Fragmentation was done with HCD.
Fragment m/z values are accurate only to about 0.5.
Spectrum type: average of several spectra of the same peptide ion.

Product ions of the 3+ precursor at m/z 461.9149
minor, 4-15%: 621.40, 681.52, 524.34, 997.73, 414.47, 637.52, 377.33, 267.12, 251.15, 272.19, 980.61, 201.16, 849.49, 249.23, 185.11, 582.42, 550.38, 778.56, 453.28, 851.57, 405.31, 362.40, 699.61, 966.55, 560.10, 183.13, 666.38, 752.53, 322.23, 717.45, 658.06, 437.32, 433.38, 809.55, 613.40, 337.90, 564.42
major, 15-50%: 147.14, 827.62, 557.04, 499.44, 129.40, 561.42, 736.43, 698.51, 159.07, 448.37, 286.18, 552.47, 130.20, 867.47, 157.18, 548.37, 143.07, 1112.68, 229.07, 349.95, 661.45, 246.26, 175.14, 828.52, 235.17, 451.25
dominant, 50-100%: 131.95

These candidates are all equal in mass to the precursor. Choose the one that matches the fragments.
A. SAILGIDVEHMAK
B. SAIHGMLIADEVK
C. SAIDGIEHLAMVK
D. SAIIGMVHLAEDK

C: SAIDGIEHLAMVK.

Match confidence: confident
Fragment matches: 147.14 = y1, 159.07 = b2, 246.26 = y2, 272.19 = b3, 349.95 = y6++, 377.33 = y3, 405.31 = y7-H2O++, 414.47 = y7++, 448.37 = y4, 499.44 = y9++, 557.04 = y10++, 561.42 = y5, 613.40 = y11++, 698.51 = y6, 699.61 = y6 13C, 809.55 = y7-H2O, 827.62 = y7, 828.52 = y7 13C, 980.61 = y9-NH3, 997.73 = y9, 1112.68 = y10